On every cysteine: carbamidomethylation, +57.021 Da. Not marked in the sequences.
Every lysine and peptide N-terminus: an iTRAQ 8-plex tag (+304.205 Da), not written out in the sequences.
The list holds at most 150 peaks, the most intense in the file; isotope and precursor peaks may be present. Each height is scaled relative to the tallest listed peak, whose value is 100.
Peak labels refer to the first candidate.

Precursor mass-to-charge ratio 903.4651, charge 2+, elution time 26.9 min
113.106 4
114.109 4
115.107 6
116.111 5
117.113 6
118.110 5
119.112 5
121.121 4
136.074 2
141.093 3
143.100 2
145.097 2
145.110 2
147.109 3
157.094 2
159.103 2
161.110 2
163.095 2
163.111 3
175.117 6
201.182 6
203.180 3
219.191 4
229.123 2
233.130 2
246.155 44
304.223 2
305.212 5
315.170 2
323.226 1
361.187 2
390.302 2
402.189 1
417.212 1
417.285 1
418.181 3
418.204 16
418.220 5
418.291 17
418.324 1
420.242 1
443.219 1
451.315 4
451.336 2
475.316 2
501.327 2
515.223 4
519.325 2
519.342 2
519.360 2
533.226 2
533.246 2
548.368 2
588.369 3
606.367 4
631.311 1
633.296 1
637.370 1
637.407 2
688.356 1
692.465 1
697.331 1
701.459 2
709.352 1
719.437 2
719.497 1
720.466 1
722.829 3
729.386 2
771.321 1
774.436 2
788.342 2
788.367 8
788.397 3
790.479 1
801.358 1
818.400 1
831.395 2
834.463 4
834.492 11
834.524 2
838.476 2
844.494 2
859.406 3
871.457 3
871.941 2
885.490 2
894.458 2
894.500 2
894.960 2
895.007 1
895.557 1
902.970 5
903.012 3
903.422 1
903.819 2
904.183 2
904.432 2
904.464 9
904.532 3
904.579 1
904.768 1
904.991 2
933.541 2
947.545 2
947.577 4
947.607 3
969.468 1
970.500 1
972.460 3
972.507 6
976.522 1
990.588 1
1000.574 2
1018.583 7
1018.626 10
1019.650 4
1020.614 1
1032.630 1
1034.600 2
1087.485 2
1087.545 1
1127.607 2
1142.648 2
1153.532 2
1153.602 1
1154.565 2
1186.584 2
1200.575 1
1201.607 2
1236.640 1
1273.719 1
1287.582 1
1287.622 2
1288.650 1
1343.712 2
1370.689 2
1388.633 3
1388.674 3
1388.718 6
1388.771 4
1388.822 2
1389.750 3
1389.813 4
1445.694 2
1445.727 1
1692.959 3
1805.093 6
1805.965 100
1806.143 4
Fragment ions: 246.16 y2; 418.29 b1; 418.20 y4; 834.49 b5; 1018.63 b7; 115.11 reporter ion; 117.11 reporter ion; 175.12 y1; 118.11 reporter ion; 116.11 reporter ion; 305.21 whole tag; 119.11 reporter ion; 114.11 reporter ion; 1388.77 b11; 121.12 reporter ion; 947.58 b6; 606.37 b3; 113.11 reporter ion; 588.37 b3-H2O; 972.46 y10; 1388.67 y14; 859.41 y9; 1087.49 y11; 361.19 y3; 894.46 precursor-H2O(2+); 390.30 a1; 519.34 b2; 533.23 y5; 1287.62 y13; 501.33 b2-H2O; 788.34 y8; 701.46 b4-H2O; 894.96 precursor-H2O(2+) 13C; 771.32 y8-NH3; 1273.72 b10; 1200.58 y12
Ranked matches: {"LTSLDLAPASN[+0.9840]GN[+0.9840]AR": "very high, 98%"}
Formula: C69[13C]7H128N21[15N]O28 | Calculated monoisotopic mass: 1804.9474 Da | Precursor error: -17.6 ppm | Share of listed intensity explained: 36% | Measured neutral mass: 1804.916 Da | Residues the ladder does not order: P8-S10

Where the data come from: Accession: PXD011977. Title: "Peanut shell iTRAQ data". Sample source (organism): Arachis hypogaea. Experimental condition: run type: fraction series; material: shell; extract: high-pH reversed-phase peptide fraction; itraq channels: mixed treatment conditions. The peptides result from digestion with trypsin. The data come from TripleTOF 5600.